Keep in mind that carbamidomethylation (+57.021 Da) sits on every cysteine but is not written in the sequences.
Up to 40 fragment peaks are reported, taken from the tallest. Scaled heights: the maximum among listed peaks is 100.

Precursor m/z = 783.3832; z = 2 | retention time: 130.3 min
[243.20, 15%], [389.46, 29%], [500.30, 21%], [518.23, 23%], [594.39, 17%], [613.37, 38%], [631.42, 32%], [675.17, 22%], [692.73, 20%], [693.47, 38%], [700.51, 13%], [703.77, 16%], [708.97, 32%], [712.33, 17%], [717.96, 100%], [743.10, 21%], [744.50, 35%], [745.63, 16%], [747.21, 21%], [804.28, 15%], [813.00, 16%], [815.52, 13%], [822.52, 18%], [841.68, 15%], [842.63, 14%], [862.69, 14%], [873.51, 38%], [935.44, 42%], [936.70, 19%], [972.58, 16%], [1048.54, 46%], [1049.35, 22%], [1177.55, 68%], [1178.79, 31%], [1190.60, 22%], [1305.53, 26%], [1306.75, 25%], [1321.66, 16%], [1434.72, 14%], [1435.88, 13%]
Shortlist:
1) DESDFVELLEKEL, probability 99%
Modifications: none | Monoisotopic mass: 1564.7508 Da | Matched intensity: 70% | Cleavages seen: 9 of 12 | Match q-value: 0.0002 | Precursor neutral mass: 1564.752 Da
Annotation: 717.96 [b12++], 1177.55 [b10], 1048.54 [b9], 935.44 [b8], 873.51 [y7], 693.47 [b6], 613.37 [y5-H2O], 744.50 [y6], 631.42 [y5], 389.46 [y3], 1305.53 [b11], 518.23 [y4], 1049.35 [b9 isotope], 675.17 [b6-H2O], 500.30 [y4-H2O], 822.52 [b7], 594.39 [b5], 972.58 [y8], 745.63 [y6 isotope], 1321.66 [y11], 804.28 [b7-H2O], 243.20 [y2-H2O], 1434.72 [b12], 1435.88 [b12 isotope]

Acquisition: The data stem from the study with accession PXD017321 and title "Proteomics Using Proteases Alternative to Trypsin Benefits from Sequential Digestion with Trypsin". Sample from Schizosaccharomyces pombe OY26. Sample details: strain: oy26; material: whole cell lysate; extract: in-gel digest with AspN. enzyme=Asp-N. Mass spectrometer LTQ Orbitrap Elite, fragmentation CID. The fragment scans are low resolution (about ±0.5 m/z).